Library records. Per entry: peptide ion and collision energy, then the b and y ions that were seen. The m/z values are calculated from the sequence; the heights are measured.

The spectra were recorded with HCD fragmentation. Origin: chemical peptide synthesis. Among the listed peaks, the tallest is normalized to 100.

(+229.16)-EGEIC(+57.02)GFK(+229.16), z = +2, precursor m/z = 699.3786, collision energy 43
359.213 38 b1+
376.276 41 y1+
416.234 27 b2+
523.344 13 y2+
545.277 100 b3+
580.366 29 y3+
658.361 21 b4+
740.396 25 y4+
818.392 10 b5+
853.480 9 y5+
875.413 12 b6+
982.523 1 y6+
1022.481 3 b7+
1039.544 6 y7+

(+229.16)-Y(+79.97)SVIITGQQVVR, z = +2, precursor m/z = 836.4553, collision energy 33
175.119 47 y1+
274.187 8 y2+
373.256 5 y3+
473.200 30 b1+
501.314 8 y4+
560.232 20 b2+
629.373 6 y5+
659.300 37 b3+
686.394 25 y6+
772.384 64 b4+
787.442 100 y7+
885.468 53 b5+
900.526 38 y8+
986.516 8 b6+
1013.610 32 y9+
1043.538 5 b7+
1112.679 10 y10+
1171.596 10 b8+
1199.711 25 y11+
1299.655 8 b9+
1398.723 4 b10+

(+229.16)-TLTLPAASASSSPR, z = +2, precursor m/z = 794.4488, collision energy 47
175.119 29 y1+
272.172 33 y2+
331.218 100 b1+
359.204 8 y3+
444.302 54 b2+
446.236 6 y4+
533.268 4 y5+
545.350 49 b3+
604.305 3 y6+
658.434 31 b4+
691.337 2 y7+
755.486 1 b5+
762.374 2 y8+
826.524 6 b6+
833.411 3 y9+
897.561 2 b7+
930.464 11 y10+
1043.548 3 y11+
1144.596 2 y12+

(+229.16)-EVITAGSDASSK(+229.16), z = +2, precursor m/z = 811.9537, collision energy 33
359.213 89 b1+
376.276 28 y1+
458.281 100 b2+
463.308 23 y2+
550.340 25 y3+
571.365 93 b3+
621.377 82 y4+
672.413 52 b4+
736.404 16 y5+
743.450 36 b5+
800.472 15 b6+
823.436 16 y6+
880.457 57 y7+
887.504 10 b7+
951.494 43 y8+
1002.531 39 b8+
1052.542 82 y9+
1073.568 8 b9+
1160.600 8 b10+
1165.626 39 y10+
1247.632 3 b11+
1264.695 26 y11+

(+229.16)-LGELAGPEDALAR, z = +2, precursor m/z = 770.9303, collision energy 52
175.119 85 y1+
246.156 15 y2+
343.254 37 b1+
359.240 6 y3+
400.276 31 b2+
430.277 48 y4+
529.318 100 b3+
545.304 6 y5+
642.402 39 b4+
713.440 19 b5+
770.461 19 b6+
828.421 2 y8+
899.458 2 y9+
1111.583 2 b9+

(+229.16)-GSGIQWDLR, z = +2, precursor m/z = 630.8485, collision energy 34
175.119 13 y1+
287.192 2 b1+
288.203 100 y2+
374.224 3 b2+
431.245 5 b3+
544.329 13 b4+
672.388 19 b5+
717.368 1 y5+
830.452 2 y6+
858.467 4 b6+
887.473 2 y7+
973.494 64 b7+
974.505 16 y8+
1086.578 3 b8+

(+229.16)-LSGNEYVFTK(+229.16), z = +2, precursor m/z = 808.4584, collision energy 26
343.254 100 b1+
376.276 54 y1+
430.286 36 b2+
477.323 51 y2+
487.308 8 b3+
601.351 21 b4+
624.392 83 y3+
723.460 31 y4+
730.393 68 b5+
886.524 54 y5+
893.457 35 b6+
992.525 63 b7+
1015.566 16 y6+
1129.609 8 y7+
1139.593 25 b8+
1186.631 25 y8+
1240.641 22 b9+
1273.663 68 y9+